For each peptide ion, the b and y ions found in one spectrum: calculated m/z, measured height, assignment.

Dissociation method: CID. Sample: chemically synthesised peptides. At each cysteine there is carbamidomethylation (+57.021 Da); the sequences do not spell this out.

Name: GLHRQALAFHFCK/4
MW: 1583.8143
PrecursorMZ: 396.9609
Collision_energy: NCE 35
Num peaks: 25
171.11 3 b2
232.64 2 b4^2+
296.67 7 b5^2+
307.14 2 y2
308.17 4 b3
332.19 5 b6^2+
369.67 3 y5^2+
374.52 4 y9^3+
377.88 9 b10^3+
388.73 31 b7^2+
405.19 2 y6^2+
424.25 9 b8^2+
426.56 22 y10^3+
454.21 12 y3
461.73 5 y7^2+
472.24 100 y11^3+
480.24 3 b12^3+
497.78 12 b9^2+
561.28 2 y9^2+
566.31 3 b10^2+
591.27 3 y4
592.33 2 b5
738.34 1 y5
809.38 1 y6
847.49 1 b8

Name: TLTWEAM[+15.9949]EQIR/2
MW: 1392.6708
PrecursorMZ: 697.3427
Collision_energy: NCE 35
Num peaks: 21
215.14 3 b2
288.20 17 y2
316.19 8 b3
346.67 2 y5^2+
416.26 9 y3
502.27 3 b4
539.75 14 y8^2+
545.30 17 y4
590.28 100 y9^2+
631.31 12 b5
646.82 4 y10^2+
692.34 5 y5
702.35 3 b6
763.38 50 y6
849.38 5 b7
892.42 56 y7
978.42 5 b8
1078.50 31 y8
1106.48 8 b9
1179.55 22 y9
1219.57 20 b10

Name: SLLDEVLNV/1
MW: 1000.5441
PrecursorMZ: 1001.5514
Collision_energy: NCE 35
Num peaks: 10
314.21 2 b3
429.23 8 b4
444.28 5 y4
558.28 15 b5
573.32 3 y5
657.35 87 b6
688.35 7 y6
770.43 100 b7
801.44 11 y7
884.47 71 b8

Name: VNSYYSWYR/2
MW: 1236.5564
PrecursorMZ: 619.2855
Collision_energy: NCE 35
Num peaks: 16
214.12 24 b2
301.15 10 b3
338.18 17 y2
464.21 10 b4
512.73 5 y7^2+
524.26 21 y3
569.75 12 y8^2+
611.29 69 y4
627.28 2 b5
714.31 2 b6
774.36 100 y5
900.39 5 b7
937.42 38 y6
1024.45 100 y7
1063.45 5 b8
1138.50 7 y8

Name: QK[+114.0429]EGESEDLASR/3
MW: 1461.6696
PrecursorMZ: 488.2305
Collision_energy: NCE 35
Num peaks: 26
175.12 4 y1
223.64 5 y4^2+
262.15 29 y2
281.15 5 y5^2+
333.19 100 y3
343.66 4 b5^2+
345.67 5 y6^2+
371.20 4 b2
387.17 6 b6^2+
389.19 28 y7^2+
446.27 50 y4
451.70 38 b7^2+
500.25 32 b3
509.21 41 b8^2+
546.74 4 y10^2+
557.27 22 b4
561.30 77 y5
565.75 41 b9^2+
601.27 21 b10^2+
644.79 3 b11^2+
686.31 11 b5
690.34 11 y6
773.34 5 b6
777.37 7 y7
902.39 3 b7
1017.41 3 b8

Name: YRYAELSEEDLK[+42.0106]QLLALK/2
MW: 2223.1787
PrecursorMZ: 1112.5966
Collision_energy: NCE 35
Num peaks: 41
320.17 4 b2
331.23 6 y3
444.32 12 y4
483.24 2 b3
554.27 7 b4
557.40 8 y5
571.26 2 b9^2+
683.31 33 b5
685.46 12 y6
714.90 1 y12^2+
770.37 6 b12^2+
771.44 3 y13^2+
796.40 24 b6
834.40 22 b13^2+
835.96 8 y14^2+
855.57 14 y7
871.48 4 y15^2+
883.43 8 b7
890.94 35 b14^2+
947.48 8 b15^2+
968.65 81 y8
983.00 16 b16^2+
1012.47 22 b8
1031.06 5 y17^2+
1039.54 14 b17^2+
1083.68 22 y9
1141.52 27 b9
1212.72 19 y10
1256.54 100 b10
1341.76 8 y11
1369.63 25 b11
1428.79 17 y12
1539.73 40 b12
1541.88 20 y13
1667.79 29 b13
1670.92 4 y14
1741.96 2 y15
1780.88 26 b14
1893.96 42 b15
1905.02 3 y16
1965.00 26 b16

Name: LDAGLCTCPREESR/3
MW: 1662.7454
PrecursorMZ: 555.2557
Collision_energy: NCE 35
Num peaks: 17
175.12 3 y1
229.12 10 b2
262.15 3 y2
300.16 3 b3
357.18 4 b4
387.20 2 y6^2+
467.21 7 y7^2+
470.26 7 b5
517.74 18 y8^2+
572.77 2 b10^2+
597.75 41 y9^2+
630.29 2 b6
654.30 19 y10^2+
682.81 40 y11^2+
701.81 2 b12^2+
718.32 100 y12^2+
775.84 25 y13^2+